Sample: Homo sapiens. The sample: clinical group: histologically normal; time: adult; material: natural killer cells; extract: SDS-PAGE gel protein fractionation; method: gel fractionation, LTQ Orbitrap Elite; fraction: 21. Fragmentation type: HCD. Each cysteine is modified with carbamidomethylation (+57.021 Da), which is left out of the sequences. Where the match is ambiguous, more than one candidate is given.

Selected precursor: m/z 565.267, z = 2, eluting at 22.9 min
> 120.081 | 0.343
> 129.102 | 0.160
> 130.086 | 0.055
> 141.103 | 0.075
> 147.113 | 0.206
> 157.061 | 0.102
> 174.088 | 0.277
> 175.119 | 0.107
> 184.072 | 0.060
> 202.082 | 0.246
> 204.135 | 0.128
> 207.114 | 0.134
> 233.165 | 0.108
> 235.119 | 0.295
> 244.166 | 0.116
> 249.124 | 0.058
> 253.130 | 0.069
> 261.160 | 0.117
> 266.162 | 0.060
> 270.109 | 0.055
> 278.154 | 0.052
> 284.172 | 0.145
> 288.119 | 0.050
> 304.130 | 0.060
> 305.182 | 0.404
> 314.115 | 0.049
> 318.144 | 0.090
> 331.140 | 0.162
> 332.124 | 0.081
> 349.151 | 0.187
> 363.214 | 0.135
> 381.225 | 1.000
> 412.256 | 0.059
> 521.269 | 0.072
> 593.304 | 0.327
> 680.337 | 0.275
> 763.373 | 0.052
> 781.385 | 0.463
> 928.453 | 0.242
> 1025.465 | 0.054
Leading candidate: NSFTSPDPHK, probability 0.99
Molecular formula: C49H72N14O17
Protein match: Coronin-7 (CORO7, P57737)
Protein positions: 771-780
Species: Homo sapiens
Order not shown by the fragments: N1-S2, P6-D7
What each peak is:
| m/z | ion |
|---|---|
| 120.081 | F immonium |
| 129.102 | y1-H2O |
| 130.086 | y1-NH3 |
| 147.113 | y1 |
| 174.088 | a2 |
| 184.072 | b2-H2O |
| 202.082 | b2 |
| 235.119 | internal PH |
| 249.124 | internal FT |
| 266.162 | y2-H2O |
| 284.172 | y2 |
| 331.140 | b3-H2O |
| 332.124 | b3-NH3 |
| 349.151 | b3 |
| 363.214 | y3-H2O |
| 381.225 | y3 |
| 593.304 | y5 |
| 680.337 | y6 |
| 763.373 | y7-H2O |
| 781.385 | y7 |
| 928.453 | y8 |